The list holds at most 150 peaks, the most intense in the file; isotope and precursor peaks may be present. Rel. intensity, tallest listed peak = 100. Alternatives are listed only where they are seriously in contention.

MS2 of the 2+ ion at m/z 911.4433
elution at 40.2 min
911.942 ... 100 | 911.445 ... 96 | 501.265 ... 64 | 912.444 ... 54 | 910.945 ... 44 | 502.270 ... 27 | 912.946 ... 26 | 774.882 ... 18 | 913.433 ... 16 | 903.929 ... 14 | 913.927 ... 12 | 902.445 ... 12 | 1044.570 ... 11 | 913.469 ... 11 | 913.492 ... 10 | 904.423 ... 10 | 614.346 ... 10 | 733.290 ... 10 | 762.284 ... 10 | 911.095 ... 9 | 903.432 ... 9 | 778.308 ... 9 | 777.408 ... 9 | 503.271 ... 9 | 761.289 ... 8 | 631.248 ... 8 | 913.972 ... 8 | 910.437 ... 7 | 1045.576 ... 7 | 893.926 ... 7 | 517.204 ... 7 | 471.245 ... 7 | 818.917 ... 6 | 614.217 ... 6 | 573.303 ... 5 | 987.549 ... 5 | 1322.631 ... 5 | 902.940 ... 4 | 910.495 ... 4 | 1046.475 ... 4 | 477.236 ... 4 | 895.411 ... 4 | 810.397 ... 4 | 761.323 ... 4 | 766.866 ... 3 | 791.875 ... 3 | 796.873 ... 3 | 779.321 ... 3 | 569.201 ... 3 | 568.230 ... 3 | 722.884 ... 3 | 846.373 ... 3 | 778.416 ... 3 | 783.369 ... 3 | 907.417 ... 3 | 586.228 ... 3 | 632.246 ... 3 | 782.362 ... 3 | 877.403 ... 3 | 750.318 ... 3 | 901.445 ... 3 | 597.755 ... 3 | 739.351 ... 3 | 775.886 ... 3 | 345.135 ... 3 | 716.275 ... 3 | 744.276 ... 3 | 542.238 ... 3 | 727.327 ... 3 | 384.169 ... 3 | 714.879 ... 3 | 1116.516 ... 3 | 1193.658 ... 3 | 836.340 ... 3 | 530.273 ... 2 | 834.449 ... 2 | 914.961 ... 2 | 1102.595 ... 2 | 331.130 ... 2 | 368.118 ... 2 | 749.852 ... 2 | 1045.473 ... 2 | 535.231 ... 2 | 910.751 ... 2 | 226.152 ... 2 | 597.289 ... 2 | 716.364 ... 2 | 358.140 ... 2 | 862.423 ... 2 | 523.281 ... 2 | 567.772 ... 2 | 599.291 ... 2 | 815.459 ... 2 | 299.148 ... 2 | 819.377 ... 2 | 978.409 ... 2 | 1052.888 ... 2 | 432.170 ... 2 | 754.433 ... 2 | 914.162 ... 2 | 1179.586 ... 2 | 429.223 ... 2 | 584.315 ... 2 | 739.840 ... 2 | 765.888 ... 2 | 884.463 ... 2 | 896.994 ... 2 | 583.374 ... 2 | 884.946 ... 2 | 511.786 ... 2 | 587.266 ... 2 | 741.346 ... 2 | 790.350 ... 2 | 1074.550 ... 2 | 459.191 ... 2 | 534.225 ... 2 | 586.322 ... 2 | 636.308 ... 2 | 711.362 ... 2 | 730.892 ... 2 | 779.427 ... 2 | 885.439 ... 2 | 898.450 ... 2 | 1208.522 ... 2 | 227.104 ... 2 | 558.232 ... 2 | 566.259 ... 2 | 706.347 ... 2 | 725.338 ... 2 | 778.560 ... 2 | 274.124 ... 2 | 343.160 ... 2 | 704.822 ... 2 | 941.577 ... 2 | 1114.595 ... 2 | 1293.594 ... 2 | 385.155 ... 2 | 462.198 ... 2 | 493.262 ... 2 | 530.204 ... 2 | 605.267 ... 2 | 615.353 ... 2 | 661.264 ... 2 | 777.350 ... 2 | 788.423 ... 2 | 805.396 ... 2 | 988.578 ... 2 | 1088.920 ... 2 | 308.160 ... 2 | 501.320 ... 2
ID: WSQDNFGPIYIPEAGK
Conf.: 0.99
Modifications: none | Molecular formula: C85H120N20O25 | Monoisotopic mass: 1820.8733 Da | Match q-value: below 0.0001 | Precursor neutral mass: 1820.872 Da | Stretches of unproven order: W1-S2, Q3-D4, P8-I9, P12-K16
Peak assignments:
b3-H2O 384.169
b3-NH3 385.155
y5 501.265
y5 isotope 502.270
y5 2nd isotope 503.271
b4 517.204
b5-NH3 614.217
y6 614.346
y6 isotope 615.353
b5 631.248
b5 isotope 632.246
a6 750.318
b6-NH3 761.289
y14-H2O 2+ 765.888
y14 2+ 774.882
y7 777.408
b6 778.308
y7 isotope 778.416
y7 2nd isotope 779.427
precursor-H2O 2+ 902.445
precursor-H2O 2+ isotope 902.940
precursor 2+ 911.445
precursor 2+ isotope 911.942
precursor 2+ 2nd isotope 912.444
precursor 2+ 3rd isotope 912.946
y9 987.549
y10 1044.570
b9 1045.473
y10 isotope 1045.576
b10 1208.522

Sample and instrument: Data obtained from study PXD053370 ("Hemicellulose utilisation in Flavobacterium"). Taxonomy: Flavobacterium sp. F52. Conditions of this sample: strain: DSM2064 (UW101); material: whole cells; medium: minimal A medium with xyloglucan. enzyme=trypsin. MS/MS acquired on Orbitrap Fusion.